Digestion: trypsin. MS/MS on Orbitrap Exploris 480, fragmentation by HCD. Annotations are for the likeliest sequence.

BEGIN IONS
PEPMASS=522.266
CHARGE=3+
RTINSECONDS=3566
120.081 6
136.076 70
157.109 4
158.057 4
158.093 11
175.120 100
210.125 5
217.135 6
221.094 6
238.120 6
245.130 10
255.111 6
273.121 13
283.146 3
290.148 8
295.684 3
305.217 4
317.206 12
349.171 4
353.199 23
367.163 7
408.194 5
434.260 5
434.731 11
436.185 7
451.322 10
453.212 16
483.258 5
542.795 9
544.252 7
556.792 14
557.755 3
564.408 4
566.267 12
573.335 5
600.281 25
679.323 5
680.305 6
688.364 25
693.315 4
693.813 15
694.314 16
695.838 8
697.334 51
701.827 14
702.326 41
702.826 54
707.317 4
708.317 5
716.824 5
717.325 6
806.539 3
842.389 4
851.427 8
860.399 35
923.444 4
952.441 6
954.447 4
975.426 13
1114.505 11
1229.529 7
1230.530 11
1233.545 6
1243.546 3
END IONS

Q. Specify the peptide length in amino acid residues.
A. 9 residues long.

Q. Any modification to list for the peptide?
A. Yes, this peptide has a TMTpro tag on the N-terminus.

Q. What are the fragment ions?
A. {"175.120": "y1", "136.076": "imm(Y)", "697.334": "y5", "860.399": "y6", "688.364": "b3-NH3", "600.281": "y4", "353.199": "b3++", "453.212": "y3", "556.792": "b6++", "975.426": "y7", "273.121": "y2-NH3", "566.267": "y8++", "434.731": "b4++", "158.093": "y1-NH3", "1114.505": "y8-NH3", "245.130": "internal PF", "695.838": "b8++", "851.427": "b4-NH3", "290.148": "y2", "436.185": "y3-NH3", "680.305": "y5-NH3", "120.081": "imm(F)", "217.135": "internal PF-CO", "408.194": "internal YPF", "434.260": "b1", "679.323": "y5-H2O", "573.335": "b2-NH3", "483.258": "b5++", "349.171": "y5++", "842.389": "y6-H2O", "305.217": "tag ion", "157.109": "y1-H2O", "295.684": "b2++", "557.755": "y8-NH3++"}

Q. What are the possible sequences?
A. [TMTpro]-ERDYPFYDR, 99%

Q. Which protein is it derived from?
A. RNA-binding protein 15 (Rbm15, Q0VBL3), residues 329 to 337.